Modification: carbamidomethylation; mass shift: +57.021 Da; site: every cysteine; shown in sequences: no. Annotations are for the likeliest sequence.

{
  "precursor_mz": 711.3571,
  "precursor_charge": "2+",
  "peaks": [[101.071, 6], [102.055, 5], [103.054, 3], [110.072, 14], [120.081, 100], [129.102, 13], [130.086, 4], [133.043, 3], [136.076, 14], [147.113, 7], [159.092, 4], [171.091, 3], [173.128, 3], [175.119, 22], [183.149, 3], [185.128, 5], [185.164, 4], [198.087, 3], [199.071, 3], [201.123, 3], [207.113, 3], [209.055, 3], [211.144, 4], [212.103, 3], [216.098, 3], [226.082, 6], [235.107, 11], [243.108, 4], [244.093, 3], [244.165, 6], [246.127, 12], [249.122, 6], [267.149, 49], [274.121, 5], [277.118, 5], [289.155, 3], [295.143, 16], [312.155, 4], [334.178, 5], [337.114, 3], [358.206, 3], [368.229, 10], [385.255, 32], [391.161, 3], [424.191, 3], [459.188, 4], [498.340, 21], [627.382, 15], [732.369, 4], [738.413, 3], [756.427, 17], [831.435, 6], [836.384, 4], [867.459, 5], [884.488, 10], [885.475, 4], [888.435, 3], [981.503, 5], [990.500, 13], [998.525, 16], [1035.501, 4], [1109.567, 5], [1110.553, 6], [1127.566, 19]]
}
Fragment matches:
| m/z | ion |
|---|---|
| 175.119 | y1 +R |
| 385.255 | y3 +PL |
| 498.340 | y4 +L |
| 627.382 | y5 +E |
| 756.427 | y6 +E |
| 884.488 | y7 +Q |
| 998.525 | y8 +N |
| 1127.566 | y9 +E |
| 295.143 | b2 +FF |
| 424.191 | b3 +E |
| 368.229 | y3-17 |
| 738.413 | y6-18 |
| 867.459 | y7-17 |
| 981.503 | y8-17 |
| 1109.567 | y9-18 |
| 1110.553 | y9-17 |
| 267.149 | a2 |
| 183.149 | int. LP-28 |
| 211.144 | int. LP |
| 216.098 | int. EN-28 |
| 226.082 | int. EN-18 |
| 243.108 | int. NQ |
| 244.093 | int. EN |
| 249.122 | int. FE-28 |
| 277.118 | int. FE |
| 391.161 | int. FEN |
| 101.071 | imm(Q) |
| 102.055 | imm(E) |
| 120.081 | imm(F) |
Peptide call: FFENQEELPLR
Confidence: 0.99
Modified residues: none | Chemical formula: C65H96N16O20 | Matched intensity: 68% | Backbone bonds with an ion: 8 of 10 | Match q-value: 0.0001 | Protein: NADH dehydrogenase [ubiquinone] 1 alpha subcomplex subunit (nuo13.4, V5ILI8) | Residues whose order the peaks leave open: P9-L10

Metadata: Sample source (organism): Neurospora crassa. The sample: strain: FGSC 2489; genotype: wild type; medium: Vogel's salts, pre-grown on 2% sucrose; treatment: glucomannodextrins; dose: 2 mM; time: 2 minute. For digestion, trypsin was used. MS used: Q Exactive.